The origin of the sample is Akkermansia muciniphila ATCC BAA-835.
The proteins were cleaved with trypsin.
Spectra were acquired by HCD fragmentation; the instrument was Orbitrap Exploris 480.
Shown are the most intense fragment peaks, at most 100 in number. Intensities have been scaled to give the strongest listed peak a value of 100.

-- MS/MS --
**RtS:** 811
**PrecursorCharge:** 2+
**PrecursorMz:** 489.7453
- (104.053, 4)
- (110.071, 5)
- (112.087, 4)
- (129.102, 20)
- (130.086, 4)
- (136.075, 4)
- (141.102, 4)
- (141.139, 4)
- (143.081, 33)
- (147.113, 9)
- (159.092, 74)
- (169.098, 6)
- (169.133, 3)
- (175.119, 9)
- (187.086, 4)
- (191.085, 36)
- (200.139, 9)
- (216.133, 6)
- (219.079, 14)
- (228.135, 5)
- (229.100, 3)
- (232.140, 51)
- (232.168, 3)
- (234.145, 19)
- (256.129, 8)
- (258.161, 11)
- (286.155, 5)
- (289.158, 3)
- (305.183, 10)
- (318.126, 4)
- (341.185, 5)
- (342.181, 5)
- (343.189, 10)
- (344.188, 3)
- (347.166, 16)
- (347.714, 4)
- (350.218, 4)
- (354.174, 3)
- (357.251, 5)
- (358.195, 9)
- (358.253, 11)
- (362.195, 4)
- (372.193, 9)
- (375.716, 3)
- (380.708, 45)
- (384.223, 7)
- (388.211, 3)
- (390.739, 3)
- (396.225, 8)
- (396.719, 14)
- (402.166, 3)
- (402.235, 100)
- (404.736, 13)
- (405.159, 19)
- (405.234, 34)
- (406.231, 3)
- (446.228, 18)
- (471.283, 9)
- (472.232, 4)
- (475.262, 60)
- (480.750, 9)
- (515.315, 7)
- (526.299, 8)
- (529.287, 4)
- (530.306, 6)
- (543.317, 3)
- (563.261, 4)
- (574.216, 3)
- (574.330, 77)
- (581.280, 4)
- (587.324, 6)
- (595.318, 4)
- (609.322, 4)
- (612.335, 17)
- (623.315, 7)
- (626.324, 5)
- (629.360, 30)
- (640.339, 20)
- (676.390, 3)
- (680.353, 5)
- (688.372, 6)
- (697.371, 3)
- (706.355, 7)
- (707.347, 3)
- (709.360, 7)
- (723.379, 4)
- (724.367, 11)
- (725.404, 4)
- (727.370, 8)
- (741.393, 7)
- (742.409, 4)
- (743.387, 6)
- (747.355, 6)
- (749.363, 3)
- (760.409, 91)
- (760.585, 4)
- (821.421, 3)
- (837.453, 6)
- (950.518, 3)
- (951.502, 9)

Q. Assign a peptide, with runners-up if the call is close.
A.
  SMWVKDGR 99%

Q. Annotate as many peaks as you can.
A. 760.409 = y6 | 574.330 = y5 | 159.092 = immonium W | 475.262 = y4 | 232.140 = y2 | 380.708 = y6^2+ | 191.085 = a2 | 405.159 = b3 | 446.228 = y7^2+ | 347.166 = y3 | 219.079 = b2 | 258.161 = internal WV-CO | 175.119 = y1 | 372.193 = y6-NH3^2+ | 747.355 = b6 | 743.387 = y6-NH3 | 286.155 = internal WV | 104.053 = immonium M | 112.087 = immonium R-NH3 | 318.126 = internal MW